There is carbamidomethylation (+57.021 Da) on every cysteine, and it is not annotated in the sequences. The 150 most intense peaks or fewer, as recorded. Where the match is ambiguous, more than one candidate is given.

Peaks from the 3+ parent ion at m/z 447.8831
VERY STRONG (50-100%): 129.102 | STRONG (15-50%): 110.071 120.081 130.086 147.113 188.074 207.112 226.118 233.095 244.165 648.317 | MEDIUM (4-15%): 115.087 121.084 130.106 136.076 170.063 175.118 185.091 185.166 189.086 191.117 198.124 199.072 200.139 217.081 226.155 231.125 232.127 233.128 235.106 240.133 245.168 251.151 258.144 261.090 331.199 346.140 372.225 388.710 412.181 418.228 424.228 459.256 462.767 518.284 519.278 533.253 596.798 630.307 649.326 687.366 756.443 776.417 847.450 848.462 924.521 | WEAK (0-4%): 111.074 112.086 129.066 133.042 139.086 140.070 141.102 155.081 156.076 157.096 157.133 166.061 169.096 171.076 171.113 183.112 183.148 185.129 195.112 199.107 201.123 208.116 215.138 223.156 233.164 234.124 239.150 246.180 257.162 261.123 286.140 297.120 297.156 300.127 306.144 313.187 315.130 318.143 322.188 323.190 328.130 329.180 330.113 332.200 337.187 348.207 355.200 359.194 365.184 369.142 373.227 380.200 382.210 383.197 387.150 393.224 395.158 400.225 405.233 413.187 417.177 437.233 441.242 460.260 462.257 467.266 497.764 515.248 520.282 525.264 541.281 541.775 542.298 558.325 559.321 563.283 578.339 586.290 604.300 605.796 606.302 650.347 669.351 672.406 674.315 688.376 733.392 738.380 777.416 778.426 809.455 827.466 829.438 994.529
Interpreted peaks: 120.08 Imm-F | 121.08 Imm-F M+1 | 129.10 y1-H2O | 130.09 y1-NH3 | 130.11 y1-H2O M+1 | 147.11 y1 | 157.10 y3-H2O++ | 226.16 y2-H2O | 233.10 a2 | 244.17 y2 | 245.17 y2 M+1 | 261.09 b2 | 306.14 int(SFA) | 313.19 y3-H2O | 329.18 int(AKE) | 330.11 b3-H2O | 331.20 y3 | 332.20 y3 M+1 | 359.19 int(KET) | 380.20 y7-NH3++ | 388.71 y7++ | 412.18 b7++ | 418.23 y4 | 424.23 y8++ | 497.76 y9++ | 519.28 y5 | 520.28 y5 M+1 | 541.28 y10++ | 596.80 y11-H2O++ | 605.80 y11++ | 606.30 y11++ M+1 | 630.31 y6-H2O | 648.32 y6 | 649.33 y6 M+1 | 776.42 y7 | 777.42 y7 M+1 | 778.43 y7 M+2 | 829.44 y8-H2O | 847.45 y8 | 994.53 y9
Possible identities:
#1 MESFAKETSSPK 99%
PTMs: none | Formula: C57H92N14O21S | Theoretical neutral mass: 1340.6282 Da | Matched intensity: 47% | Backbone bonds with an ion: 11 of 11 | Precursor neutral mass: 1340.627 Da | Order not fixed by the main ion series: none
Probably co-isolated: PQADLKEVSPQK [z=3] - 226.12 b2 | 297.16 b3 | 372.23 y3 | 459.26 y4 | 525.26 b5 | 558.33 y5 | 687.37 y6

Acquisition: Recorded for this sample: run type: standard. Note that fragmentation was by HCD. These are synthetic peptides, not a digest.